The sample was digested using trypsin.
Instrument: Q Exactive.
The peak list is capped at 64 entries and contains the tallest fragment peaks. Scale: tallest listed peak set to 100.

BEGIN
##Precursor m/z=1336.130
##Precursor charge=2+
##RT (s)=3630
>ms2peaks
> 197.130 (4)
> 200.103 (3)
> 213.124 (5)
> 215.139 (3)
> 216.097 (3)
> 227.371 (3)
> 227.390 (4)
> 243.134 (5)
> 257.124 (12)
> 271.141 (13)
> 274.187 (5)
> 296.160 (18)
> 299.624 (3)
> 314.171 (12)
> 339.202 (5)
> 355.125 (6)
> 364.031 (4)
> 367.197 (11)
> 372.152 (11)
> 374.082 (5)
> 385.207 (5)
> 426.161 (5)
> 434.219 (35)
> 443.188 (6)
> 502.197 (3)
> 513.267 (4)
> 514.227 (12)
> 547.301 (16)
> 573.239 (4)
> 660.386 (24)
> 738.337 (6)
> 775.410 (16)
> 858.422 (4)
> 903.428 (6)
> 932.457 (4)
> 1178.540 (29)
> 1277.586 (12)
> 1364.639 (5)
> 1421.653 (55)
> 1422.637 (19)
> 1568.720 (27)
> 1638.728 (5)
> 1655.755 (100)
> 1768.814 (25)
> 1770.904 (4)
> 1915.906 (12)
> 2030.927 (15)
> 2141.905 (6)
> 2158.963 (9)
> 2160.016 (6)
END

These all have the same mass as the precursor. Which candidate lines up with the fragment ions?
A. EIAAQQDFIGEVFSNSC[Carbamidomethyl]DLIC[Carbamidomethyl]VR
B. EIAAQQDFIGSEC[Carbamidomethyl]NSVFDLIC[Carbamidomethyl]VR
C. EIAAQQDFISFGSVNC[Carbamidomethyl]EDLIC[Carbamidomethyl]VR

Select C (EIAAQQDFISFGSVNC[Carbamidomethyl]EDLIC[Carbamidomethyl]VR).

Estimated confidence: very strong
Assignments: 200.103 AQ internal, 215.139 a2, 243.134 b2, 257.124 QQ internal, 271.141 AAQ internal, 274.187 y2, 296.160 b3-H2O, 314.171 b3, 367.197 b4-H2O, 372.152 QQD internal, 385.207 b4, 434.219 y3, 443.188 AQQD internal, 513.267 b5, 547.301 y4, 660.386 y5, 738.337 b7-H2O, 775.410 y6, 903.428 b8, 1178.540 y9, 1277.586 y10, 1364.639 y11, 1421.653 y12, 1568.720 y13, 1638.728 y14-NH3, 1655.755 y14, 1768.814 y15, 1915.906 y16, 2030.927 y17